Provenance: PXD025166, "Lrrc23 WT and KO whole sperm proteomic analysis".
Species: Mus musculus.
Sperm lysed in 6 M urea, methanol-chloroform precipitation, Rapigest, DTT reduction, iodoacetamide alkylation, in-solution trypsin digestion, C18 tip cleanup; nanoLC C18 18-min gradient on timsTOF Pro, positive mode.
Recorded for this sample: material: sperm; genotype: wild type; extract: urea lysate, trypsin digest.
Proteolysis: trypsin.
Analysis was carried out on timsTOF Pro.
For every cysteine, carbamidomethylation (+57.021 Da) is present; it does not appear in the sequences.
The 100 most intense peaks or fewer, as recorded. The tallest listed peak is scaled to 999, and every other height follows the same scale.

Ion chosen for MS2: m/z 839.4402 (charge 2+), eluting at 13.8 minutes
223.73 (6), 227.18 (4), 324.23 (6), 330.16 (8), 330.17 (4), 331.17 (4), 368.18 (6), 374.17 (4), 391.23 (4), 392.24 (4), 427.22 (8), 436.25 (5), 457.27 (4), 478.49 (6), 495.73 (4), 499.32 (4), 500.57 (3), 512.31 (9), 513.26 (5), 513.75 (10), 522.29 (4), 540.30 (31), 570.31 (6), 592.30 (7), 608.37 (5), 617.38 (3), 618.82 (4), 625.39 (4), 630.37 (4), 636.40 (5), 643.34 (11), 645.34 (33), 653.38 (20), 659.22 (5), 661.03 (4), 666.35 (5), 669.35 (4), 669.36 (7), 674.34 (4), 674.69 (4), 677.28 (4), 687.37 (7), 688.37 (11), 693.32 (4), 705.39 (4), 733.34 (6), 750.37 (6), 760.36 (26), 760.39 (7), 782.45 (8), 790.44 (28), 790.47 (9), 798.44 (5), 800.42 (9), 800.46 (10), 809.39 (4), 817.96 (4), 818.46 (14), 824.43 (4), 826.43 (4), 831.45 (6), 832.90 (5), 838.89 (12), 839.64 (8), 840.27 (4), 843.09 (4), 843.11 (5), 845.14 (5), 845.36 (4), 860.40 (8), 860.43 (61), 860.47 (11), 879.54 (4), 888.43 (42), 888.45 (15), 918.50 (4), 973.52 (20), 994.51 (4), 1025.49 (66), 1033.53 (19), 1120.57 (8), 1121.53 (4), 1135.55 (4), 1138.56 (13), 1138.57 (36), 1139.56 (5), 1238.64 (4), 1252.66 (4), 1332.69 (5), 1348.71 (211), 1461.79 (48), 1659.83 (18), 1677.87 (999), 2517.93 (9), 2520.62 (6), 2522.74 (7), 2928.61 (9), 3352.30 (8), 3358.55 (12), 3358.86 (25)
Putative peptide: SELPILHQDWLNGR - 0.99
Modified residues: none; Matched intensity: 74%; Bonds covered: 9 of 13; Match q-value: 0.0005
Peak labels:
int. LPI	324.23
b3	330.17
b4	427.22
a5	512.31
b5-H2O	522.29
b5	540.30
y5	645.34
b6	653.38
y11-NH3^2+	666.35
y6	760.36
b7	790.44
y7	888.43
b8	918.50
y8	1025.49
b9	1033.53
y9-H2O	1120.57
y9-NH3	1121.53
y9	1138.57
b11	1332.69
y11	1348.71
y12	1461.79
precursor	1677.87